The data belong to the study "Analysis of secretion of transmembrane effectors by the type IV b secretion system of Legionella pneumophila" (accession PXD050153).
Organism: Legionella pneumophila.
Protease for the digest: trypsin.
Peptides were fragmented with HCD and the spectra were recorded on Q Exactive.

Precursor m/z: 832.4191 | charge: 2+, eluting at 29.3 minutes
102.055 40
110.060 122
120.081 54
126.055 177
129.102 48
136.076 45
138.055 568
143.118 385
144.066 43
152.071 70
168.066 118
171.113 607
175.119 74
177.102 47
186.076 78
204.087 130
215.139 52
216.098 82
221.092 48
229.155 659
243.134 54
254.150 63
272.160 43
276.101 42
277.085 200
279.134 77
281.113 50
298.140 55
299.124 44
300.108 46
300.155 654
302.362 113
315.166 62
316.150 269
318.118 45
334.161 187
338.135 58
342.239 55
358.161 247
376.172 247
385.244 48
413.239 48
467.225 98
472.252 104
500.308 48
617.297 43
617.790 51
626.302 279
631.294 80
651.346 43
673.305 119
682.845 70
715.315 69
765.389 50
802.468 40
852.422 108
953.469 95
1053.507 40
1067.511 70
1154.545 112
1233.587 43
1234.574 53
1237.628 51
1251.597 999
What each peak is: 175.119 y1 +R | 467.225 y3 +YQ(+0.98) | 651.346 y5 +AI | 765.389 y6 +N | 852.422 y7 +S | 953.469 y8 +T | 1067.511 y9 +N | 1154.545 y10 +S | 1251.597 y11 +P | 626.302 y11^2+ | 682.845 y12^2+ +L | 171.113 b2 +GI | 300.155 b3 +E | 413.239 b4 +L | 1233.587 y11-H2O | 1234.574 y11-NH3 | 617.297 y11-H2O^2+ | 617.790 y11-NH3^2+ | 143.118 a2 | 272.160 a3 | 385.244 a4 | 215.139 internal-IE-CO | 216.098 internal-NT | 243.134 internal-IE | 102.055 imm(E) | 136.076 imm(Y)
Possible sequences: {"GIELPSNTSNAIYQ(+0.98)R": "almost certain, 98%"}
Mods: deamidation on Q14
Chemical formula: C71H114N20O26
Calculated monoisotopic mass: 1662.8213 Da
Error: +1.4 ppm
Backbone bonds with an ion: 11 of 14
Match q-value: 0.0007
Neutral mass: 1662.824 Da
Residues whose order the peaks leave open: G1-I2, A11-I12, Y13-Q14